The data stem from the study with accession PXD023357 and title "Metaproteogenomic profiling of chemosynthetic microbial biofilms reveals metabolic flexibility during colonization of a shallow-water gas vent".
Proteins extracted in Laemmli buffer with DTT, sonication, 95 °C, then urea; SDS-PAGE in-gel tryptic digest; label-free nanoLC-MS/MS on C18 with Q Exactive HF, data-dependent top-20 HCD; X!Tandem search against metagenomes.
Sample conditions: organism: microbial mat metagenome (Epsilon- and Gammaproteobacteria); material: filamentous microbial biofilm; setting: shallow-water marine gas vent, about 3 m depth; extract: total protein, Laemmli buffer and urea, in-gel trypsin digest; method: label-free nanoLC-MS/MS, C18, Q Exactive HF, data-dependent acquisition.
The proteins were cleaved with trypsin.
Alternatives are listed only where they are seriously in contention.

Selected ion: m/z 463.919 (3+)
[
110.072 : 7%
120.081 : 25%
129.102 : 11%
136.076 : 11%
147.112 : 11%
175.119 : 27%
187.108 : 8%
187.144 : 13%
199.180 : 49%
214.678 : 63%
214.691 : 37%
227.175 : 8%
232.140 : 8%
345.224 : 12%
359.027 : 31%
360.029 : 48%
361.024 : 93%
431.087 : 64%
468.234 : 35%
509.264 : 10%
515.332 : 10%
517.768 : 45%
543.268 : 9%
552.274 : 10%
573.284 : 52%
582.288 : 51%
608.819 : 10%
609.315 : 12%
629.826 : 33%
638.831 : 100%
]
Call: ILEVPVGEGLLGR, carrying a calcium ion in place of two protons (+37.947 Da) at an undetermined site, good, 90%
Observed mass: 1388.735 Da
Peaks accounted for:
638.83 y12(2+)
573.28 y11-H2O(2+)
582.29 y11(2+)
199.18 a2
517.77 y10(2+)
468.23 y9(2+)
629.83 y12-H2O(2+)
175.12 y1
345.22 y3
515.33 y5
232.14 y2
227.18 b2